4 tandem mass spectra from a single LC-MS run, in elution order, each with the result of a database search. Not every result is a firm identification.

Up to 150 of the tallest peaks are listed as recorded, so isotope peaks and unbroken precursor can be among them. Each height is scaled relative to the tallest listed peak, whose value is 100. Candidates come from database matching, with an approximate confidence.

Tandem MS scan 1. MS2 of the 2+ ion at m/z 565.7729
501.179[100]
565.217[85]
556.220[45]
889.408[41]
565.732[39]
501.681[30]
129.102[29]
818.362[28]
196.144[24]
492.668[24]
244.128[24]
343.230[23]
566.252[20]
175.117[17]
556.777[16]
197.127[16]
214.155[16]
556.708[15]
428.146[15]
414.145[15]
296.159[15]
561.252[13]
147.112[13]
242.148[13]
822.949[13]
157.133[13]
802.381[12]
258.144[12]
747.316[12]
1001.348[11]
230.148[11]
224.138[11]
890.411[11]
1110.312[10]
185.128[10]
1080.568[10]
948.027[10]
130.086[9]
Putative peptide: QLAAE(cam)EEQR - 0.65
Neutral mass: 1129.531 Da
Peaks accounted for: 175.12 -> y1 | 561.25 -> y4 | 747.32 -> y5 | 818.36 -> y6 | 889.41 -> y7 | 242.15 -> b2 | 224.14 -> b2-H2O | 296.16 -> b3-NH3 | 214.16 -> a2 | 556.78 -> precursor-H2O^2 | 890.41 -> y7 isotope

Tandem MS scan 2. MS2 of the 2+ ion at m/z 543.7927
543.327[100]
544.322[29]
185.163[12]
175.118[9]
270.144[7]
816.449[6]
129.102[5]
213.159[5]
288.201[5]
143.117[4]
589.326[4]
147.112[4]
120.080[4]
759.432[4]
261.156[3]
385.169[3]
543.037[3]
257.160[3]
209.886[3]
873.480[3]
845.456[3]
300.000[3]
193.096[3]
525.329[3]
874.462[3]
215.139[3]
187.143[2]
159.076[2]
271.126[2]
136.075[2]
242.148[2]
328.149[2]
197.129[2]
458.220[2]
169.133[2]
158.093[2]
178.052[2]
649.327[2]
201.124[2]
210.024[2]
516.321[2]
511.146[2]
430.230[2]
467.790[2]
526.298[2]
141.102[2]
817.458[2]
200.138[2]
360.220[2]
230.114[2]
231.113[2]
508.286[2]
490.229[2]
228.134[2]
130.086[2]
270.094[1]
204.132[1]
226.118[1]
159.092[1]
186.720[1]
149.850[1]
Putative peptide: (fo)-EIGGLTQVNK - 0.90
Share of listed intensity explained: 13% | Bond coverage: 7 of 9 | Neutral mass: 1085.571 Da
Peaks accounted for: 147.11 -> y1 | 261.16 -> y2 | 360.22 -> y3 | 589.33 -> y5 | 759.43 -> y7 | 816.45 -> y8 | 271.13 -> b2 | 328.15 -> b3 | 385.17 -> b4 | 129.10 -> y1-H2O | 130.09 -> y1-NH3 | 817.46 -> y8 isotope

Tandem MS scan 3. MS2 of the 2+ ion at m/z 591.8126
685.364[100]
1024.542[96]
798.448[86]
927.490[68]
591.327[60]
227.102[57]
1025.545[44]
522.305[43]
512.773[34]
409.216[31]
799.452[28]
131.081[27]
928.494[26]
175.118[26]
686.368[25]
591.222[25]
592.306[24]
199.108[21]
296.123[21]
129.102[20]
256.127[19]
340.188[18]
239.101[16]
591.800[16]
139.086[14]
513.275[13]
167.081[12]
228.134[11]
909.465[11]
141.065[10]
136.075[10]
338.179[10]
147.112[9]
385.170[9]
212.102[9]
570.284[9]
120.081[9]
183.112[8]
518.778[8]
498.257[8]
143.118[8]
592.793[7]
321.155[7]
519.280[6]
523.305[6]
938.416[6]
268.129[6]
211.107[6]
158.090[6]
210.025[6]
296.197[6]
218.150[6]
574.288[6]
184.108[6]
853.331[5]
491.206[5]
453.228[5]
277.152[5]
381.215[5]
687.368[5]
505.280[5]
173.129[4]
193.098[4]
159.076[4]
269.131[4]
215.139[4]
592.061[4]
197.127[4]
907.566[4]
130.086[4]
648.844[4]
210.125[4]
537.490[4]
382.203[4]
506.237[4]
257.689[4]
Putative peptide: (cam)-TPEIYLAYR - 0.85
Share of listed intensity explained: 68% | Bond coverage: 8 of 8 | Neutral mass: 1181.611 Da
Peaks accounted for: 175.12 -> y1 | 338.18 -> y2 | 409.22 -> y3 | 522.31 -> y4 | 685.36 -> y5 | 798.45 -> y6 | 927.49 -> y7 | 1024.54 -> y8 | 512.77 -> y8^2 | 159.08 -> b1 | 256.13 -> b2 | 385.17 -> b3 | 498.26 -> b4 | 158.09 -> y1-NH3 | 321.16 -> y2-NH3 | 505.28 -> y4-NH3 | 909.47 -> y7-H2O | 131.08 -> a1 | 228.13 -> a2 | 199.11 -> int PE-CO | 227.10 -> int PE | 277.15 -> int IY | 340.19 -> int PEI | 519.28 -> int EIYL | 687.37 -> int PEIYLA | 136.08 -> imm Y | 513.28 -> y8^2 isotope | 523.31 -> y4 isotope | 686.37 -> y5 isotope | 799.45 -> y6 isotope | 928.49 -> y7 isotope | 1025.55 -> y8 isotope

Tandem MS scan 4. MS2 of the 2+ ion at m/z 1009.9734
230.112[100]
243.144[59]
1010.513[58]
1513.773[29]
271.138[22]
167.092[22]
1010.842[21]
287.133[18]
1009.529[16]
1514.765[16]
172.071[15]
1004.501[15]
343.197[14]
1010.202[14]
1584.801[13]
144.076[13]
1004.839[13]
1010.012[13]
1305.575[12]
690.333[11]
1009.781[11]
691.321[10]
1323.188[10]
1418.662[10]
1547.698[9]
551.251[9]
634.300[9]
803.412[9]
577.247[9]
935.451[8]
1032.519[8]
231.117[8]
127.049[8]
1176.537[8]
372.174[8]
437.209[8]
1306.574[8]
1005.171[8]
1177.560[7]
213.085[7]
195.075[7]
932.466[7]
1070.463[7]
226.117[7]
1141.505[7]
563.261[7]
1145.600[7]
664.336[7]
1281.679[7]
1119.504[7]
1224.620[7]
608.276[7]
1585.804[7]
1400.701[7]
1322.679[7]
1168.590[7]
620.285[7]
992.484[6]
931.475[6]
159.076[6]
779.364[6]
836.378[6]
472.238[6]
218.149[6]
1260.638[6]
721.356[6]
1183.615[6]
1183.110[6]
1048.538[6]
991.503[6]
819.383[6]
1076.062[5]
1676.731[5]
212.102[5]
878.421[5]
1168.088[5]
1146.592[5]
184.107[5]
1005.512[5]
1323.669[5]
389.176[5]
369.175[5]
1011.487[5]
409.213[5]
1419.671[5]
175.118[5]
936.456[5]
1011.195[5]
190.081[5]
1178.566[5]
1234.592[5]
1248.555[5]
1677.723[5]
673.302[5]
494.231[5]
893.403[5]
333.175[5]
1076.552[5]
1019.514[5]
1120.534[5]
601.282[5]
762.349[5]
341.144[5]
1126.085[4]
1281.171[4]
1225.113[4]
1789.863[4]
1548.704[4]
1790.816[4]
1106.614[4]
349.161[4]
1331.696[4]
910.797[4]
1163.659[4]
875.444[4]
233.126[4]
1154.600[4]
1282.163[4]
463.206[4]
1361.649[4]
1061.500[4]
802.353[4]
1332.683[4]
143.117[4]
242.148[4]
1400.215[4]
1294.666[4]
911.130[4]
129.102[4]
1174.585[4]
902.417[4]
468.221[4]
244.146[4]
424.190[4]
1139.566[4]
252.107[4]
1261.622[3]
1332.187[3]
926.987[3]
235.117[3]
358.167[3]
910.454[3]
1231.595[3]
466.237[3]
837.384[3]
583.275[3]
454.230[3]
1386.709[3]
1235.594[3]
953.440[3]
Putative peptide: TQLEELEDELQATE(cam)DAK - 0.55; alternatively TQLEELED(cam)ELQATEDAK - 0.05
Too few site-determining ions to place the modification firmly.
Neutral mass: 2017.932 Da
Peaks accounted for under the best match: 218.15 -> y2 | 333.18 -> y3 | 620.29 -> y5 | 691.32 -> y6 | 819.38 -> y7 | 932.47 -> y8 | 1061.50 -> y9 | 1176.54 -> y10 | 1305.58 -> y11 | 1418.66 -> y12 | 1547.70 -> y13 | 1676.73 -> y14 | 230.11 -> b2 | 343.20 -> b3 | 472.24 -> b4 | 601.28 -> b5 | 129.10 -> y1-H2O | 673.30 -> y6-H2O | 802.35 -> y7-NH3 | 212.10 -> b2-H2O | 213.09 -> b2-NH3 | 454.23 -> b4-H2O | 583.28 -> b5-H2O | 372.17 -> int LEE | 231.12 -> b2 isotope | 1177.56 -> y10 isotope | 1178.57 -> y10 2nd isotope | 1306.57 -> y11 isotope | 1419.67 -> y12 isotope | 1548.70 -> y13 isotope | 1677.72 -> y14 isotope

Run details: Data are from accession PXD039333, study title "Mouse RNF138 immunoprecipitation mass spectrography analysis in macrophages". The study asks how the E3 ubiquitin ligase RNF138 negatively regulates the inflammatory innate response in macrophages, looking for its interaction partners such as SMARCC1. RNF138 co-immunoprecipitates from mouse RAW264.7 macrophage cells were analysed in three replicates by mass spectrometry. Co-immunoprecipitates from RAW264.7 cells separated by SDS-PAGE, silver stained, in-gel reduced (DTT), alkylated (IAM), trypsin digested; nano-LC on C18 trap and analytical column (EASY-nLC 1200) with Q Exactive HF. Proteins were cut into peptides with trypsin. Instrument: Q Exactive HF (fragmentation by HCD).